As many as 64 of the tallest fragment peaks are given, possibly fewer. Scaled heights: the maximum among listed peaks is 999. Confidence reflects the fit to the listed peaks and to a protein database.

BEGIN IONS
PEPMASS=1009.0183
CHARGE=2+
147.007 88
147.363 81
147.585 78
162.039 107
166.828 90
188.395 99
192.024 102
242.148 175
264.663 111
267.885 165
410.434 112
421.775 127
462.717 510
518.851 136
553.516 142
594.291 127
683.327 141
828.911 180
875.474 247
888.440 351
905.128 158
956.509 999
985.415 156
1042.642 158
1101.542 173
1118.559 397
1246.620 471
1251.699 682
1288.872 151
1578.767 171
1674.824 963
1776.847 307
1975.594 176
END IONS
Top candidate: IQTPSMLQQDATVTAGEVK, highly likely
Mods: none | Chemical formula: C85H145N23O31S | Precursor error: +1.1 ppm | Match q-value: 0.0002 | Stretches of unproven order: I1-Q2, P4-L7, Q9-D10, A11-K19
Labelled peaks: 875.474 (y9), 1118.559 (y11), 1246.620 (y12), 1674.824 (y16), 888.440 (y17^2), 242.148 (b2), 1101.542 (y11-NH3), 828.911 (y16-H2O^2)

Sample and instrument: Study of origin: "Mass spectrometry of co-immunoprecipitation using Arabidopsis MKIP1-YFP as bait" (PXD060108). The sample was sourced from Arabidopsis thaliana. Sample conditions: strain: Col-0; extract: anti-YFP co-immunoprecipitate. The peptides come from proteins digested with trypsin. Instrument: Q Exactive. Fragment m/z values are singly charged equivalents where a charge could be assigned, and as recorded otherwise.